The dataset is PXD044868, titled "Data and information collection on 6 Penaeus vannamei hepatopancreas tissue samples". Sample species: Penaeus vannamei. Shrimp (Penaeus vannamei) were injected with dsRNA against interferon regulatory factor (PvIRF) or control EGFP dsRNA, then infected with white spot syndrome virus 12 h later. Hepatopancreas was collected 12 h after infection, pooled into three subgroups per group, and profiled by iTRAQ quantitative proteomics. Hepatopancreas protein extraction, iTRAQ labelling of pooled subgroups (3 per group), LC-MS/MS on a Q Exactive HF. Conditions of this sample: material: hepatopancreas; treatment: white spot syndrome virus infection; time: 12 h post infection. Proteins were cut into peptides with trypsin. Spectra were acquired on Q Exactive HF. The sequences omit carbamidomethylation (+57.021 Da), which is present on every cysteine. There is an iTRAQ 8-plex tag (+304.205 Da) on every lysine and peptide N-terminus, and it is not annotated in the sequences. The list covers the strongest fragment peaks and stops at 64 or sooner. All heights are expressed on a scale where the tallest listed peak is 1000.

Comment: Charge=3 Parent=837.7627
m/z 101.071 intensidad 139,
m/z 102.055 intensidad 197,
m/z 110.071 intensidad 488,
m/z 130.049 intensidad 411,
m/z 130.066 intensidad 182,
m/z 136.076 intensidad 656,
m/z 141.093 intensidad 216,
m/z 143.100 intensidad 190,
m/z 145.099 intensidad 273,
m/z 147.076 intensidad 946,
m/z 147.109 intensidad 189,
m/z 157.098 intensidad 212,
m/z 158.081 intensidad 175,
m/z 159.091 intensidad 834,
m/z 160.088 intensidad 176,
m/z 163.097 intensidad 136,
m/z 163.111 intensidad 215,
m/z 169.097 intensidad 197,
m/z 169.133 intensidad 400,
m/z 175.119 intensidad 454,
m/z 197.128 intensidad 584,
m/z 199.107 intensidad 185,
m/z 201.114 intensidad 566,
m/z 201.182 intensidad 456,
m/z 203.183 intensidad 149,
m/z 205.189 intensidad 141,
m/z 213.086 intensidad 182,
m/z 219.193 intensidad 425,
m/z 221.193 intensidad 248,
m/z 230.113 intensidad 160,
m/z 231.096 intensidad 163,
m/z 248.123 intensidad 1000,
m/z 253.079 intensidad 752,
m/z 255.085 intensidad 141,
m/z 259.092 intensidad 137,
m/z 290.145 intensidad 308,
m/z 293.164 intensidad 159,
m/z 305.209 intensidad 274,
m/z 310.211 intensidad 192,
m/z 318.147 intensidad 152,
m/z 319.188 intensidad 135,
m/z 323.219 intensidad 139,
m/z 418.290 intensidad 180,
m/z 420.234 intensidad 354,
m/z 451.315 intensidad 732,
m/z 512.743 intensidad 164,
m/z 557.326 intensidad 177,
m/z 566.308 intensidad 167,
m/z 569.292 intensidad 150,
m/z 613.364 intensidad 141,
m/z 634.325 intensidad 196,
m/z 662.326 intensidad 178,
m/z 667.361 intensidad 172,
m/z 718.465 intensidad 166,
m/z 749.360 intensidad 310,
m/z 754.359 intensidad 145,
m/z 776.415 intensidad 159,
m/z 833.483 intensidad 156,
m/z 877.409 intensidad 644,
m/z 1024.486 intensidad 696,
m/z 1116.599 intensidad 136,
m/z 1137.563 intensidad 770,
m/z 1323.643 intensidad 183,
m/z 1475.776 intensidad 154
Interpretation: DVDDQFLWGSGLM[+15.9949]VAPVITQ (secure, 98%)
PTMs: oxidation on M13
Elemental formula: C106[13C]7H175N26[15N]O35S
Mass error: -0.3 ppm
Matched intensity: 39%
Cleavages seen: 10 of 19
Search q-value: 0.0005
Protein: Alpha glucosidase (glu, Q9NFY8)
Precursor neutral mass: 2510.266 Da
Stretches of unproven order: V2-D3, G9-A15, P16-I18
Annotation:
m/z 101.071 intensidad 139 <immonium Q>,
m/z 102.055 intensidad 197 <none>,
m/z 110.071 intensidad 488 <none>,
m/z 130.049 intensidad 411 <y1-NH3>,
m/z 130.066 intensidad 182 <none>,
m/z 136.076 intensidad 656 <none>,
m/z 141.093 intensidad 216 <none>,
m/z 143.100 intensidad 190 <none>,
m/z 145.099 intensidad 273 <none>,
m/z 147.076 intensidad 946 <y1>,
m/z 147.109 intensidad 189 <none>,
m/z 157.098 intensidad 212 <none>,
m/z 158.081 intensidad 175 <none>,
m/z 159.091 intensidad 834 <immonium W>,
m/z 160.088 intensidad 176 <none>,
m/z 163.097 intensidad 136 <none>,
m/z 163.111 intensidad 215 <none>,
m/z 169.097 intensidad 197 <none>,
m/z 169.133 intensidad 400 <none>,
m/z 175.119 intensidad 454 <none>,
m/z 197.128 intensidad 584 <none>,
m/z 199.107 intensidad 185 <none>,
m/z 201.114 intensidad 566 <none>,
m/z 201.182 intensidad 456 <none>,
m/z 203.183 intensidad 149 <none>,
m/z 205.189 intensidad 141 <none>,
m/z 213.086 intensidad 182 <none>,
m/z 219.193 intensidad 425 <none>,
m/z 221.193 intensidad 248 <none>,
m/z 230.113 intensidad 160 <y2-H2O>,
m/z 231.096 intensidad 163 <y2-NH3>,
m/z 248.123 intensidad 1000 <y2>,
m/z 253.079 intensidad 752 <none>,
m/z 255.085 intensidad 141 <none>,
m/z 259.092 intensidad 137 <none>,
m/z 290.145 intensidad 308 <none>,
m/z 293.164 intensidad 159 <none>,
m/z 305.209 intensidad 274 <whole tag>,
m/z 310.211 intensidad 192 <int PVI>,
m/z 318.147 intensidad 152 <int GLM[+15.9949]>,
m/z 319.188 intensidad 135 <none>,
m/z 323.219 intensidad 139 <none>,
m/z 418.290 intensidad 180 <none>,
m/z 420.234 intensidad 354 <b1>,
m/z 451.315 intensidad 732 <none>,
m/z 512.743 intensidad 164 <none>,
m/z 557.326 intensidad 177 <y5>,
m/z 566.308 intensidad 167 <none>,
m/z 569.292 intensidad 150 <none>,
m/z 613.364 intensidad 141 <none>,
m/z 634.325 intensidad 196 <b3>,
m/z 662.326 intensidad 178 <none>,
m/z 667.361 intensidad 172 <none>,
m/z 718.465 intensidad 166 <none>,
m/z 749.360 intensidad 310 <b4>,
m/z 754.359 intensidad 145 <none>,
m/z 776.415 intensidad 159 <none>,
m/z 833.483 intensidad 156 <none>,
m/z 877.409 intensidad 644 <b5>,
m/z 1024.486 intensidad 696 <b6>,
m/z 1116.599 intensidad 136 <none>,
m/z 1137.563 intensidad 770 <b7>,
m/z 1323.643 intensidad 183 <b8>,
m/z 1475.776 intensidad 154 <none>